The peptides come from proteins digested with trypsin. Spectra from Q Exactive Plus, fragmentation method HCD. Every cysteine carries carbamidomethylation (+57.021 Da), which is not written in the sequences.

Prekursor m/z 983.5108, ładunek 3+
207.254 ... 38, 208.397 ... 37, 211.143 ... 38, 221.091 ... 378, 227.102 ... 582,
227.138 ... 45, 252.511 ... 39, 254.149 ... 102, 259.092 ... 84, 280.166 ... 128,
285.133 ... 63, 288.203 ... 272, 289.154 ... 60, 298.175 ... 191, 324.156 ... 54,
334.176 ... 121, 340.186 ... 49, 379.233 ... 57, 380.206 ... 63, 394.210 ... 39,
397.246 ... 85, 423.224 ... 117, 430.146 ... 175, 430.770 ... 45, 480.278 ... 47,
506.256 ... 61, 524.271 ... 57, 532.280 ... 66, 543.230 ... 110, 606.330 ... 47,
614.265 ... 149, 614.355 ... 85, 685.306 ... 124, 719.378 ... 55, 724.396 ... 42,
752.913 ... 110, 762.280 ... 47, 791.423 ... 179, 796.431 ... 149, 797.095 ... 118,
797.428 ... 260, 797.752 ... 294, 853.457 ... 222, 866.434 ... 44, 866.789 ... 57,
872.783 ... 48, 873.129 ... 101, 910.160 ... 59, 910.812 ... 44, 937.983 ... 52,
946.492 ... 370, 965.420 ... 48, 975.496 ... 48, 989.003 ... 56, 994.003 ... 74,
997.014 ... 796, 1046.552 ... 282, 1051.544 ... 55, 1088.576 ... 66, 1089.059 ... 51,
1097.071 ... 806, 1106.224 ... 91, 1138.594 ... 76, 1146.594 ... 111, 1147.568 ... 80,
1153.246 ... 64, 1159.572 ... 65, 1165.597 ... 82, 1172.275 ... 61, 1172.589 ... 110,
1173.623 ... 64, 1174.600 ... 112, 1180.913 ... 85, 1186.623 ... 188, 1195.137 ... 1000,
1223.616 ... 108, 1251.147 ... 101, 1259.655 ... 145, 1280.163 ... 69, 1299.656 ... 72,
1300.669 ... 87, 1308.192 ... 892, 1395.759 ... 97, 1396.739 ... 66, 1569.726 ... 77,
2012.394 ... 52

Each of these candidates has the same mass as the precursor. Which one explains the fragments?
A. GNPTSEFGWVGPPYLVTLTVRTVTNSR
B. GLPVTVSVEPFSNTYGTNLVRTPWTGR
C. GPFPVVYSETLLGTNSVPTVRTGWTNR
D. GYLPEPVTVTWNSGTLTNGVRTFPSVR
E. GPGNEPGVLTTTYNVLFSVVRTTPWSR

Final answer: D, GYLPEPVTVTWNSGTLTNGVRTFPSVR.

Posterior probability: 0.99
Explained peaks:
211.143	int. LP
221.091	b2
227.102	int. PE
280.166	int. PVT-H2O
298.175	int. PVT
324.156	int. PEP
334.176	b3
340.186	int. LPE
397.246	int. PVTV
423.224	int. PEPV
524.271	int. PEPVT
724.396	y13++
752.913	y14++
796.431	y15++
853.457	y16++
937.983	y17-NH3++
946.492	y17++
997.014	y18++
1046.552	y19++
1097.071	y20++
1146.594	y21++
1172.589	b22++
1186.623	y22-NH3++
1195.137	y22++
1251.147	y23-NH3++
1259.655	y23++
1299.656	y24-NH3++
1308.192	y24++